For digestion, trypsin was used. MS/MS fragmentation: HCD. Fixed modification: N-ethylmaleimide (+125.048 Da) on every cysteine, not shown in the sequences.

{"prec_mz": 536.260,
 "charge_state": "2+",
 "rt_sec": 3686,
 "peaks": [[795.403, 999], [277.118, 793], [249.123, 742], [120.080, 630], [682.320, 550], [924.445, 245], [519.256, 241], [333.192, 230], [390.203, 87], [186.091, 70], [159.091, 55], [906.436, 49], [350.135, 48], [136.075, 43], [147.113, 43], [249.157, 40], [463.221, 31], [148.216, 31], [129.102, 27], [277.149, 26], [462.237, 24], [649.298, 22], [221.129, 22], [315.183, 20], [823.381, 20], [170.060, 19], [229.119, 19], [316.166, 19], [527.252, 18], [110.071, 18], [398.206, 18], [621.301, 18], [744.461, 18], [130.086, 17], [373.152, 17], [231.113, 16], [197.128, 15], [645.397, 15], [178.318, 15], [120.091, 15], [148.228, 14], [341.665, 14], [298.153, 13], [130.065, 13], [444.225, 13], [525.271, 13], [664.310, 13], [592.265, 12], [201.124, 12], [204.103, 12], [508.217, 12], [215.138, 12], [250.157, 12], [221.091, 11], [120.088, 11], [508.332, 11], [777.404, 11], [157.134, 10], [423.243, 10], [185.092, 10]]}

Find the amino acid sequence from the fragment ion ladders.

The neutral mass calculated from the precursor m/z 536.260 and charge 2+ is 1070.505 Da.

The y series goes from the C-terminus, and its starting value is water plus a proton (19.018):
y1 147.113: +128.095 = K
y2 333.192: +186.079 = W
y3 462.237: +129.045 = E
y4 519.256: +57.019 = G
y5 682.320: +163.064 = Y
y6 795.403: +113.083 = L/I
y7 924.445: +129.042 = E
From the last y ion up to MH+: 147.07 = F

b ladder, read from the N-terminal end, beginning with a proton (1.007):
b2 277.118: +276.111 = a gap (could be E + F, in either order)
b3 390.203: +113.085 = L/I

Matched peptide: FEIYGEWK. Calculated mass: 1070.507 Da. Caveat: nothing in these steps tells L from I.

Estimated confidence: 99%
Interpreted peaks: 120.08: imm(F) | 129.10: y1-H2O+ | 130.09: y1-NH3+ | 136.08: imm(Y) | 147.11: y1+ | 159.09: imm(W) | 221.09: int. YG | 249.12: a2+ | 277.12: b2+ | 315.18: y2-H2O+ | 316.17: y2-NH3+ | 333.19: y2+ | 341.67: y5++ | 350.14: int. YGE | 373.15: int. GEW | 390.20: b3+ | 398.21: y6++ | 444.23: y3-H2O+ | 462.24: y3+ | 463.22: int. EIYG | 519.26: y4+ | 527.25: precursor-H2O++ | 664.31: y5-H2O+ | 682.32: y5+ | 795.40: y6+ | 906.44: y7-H2O+ | 924.45: y7+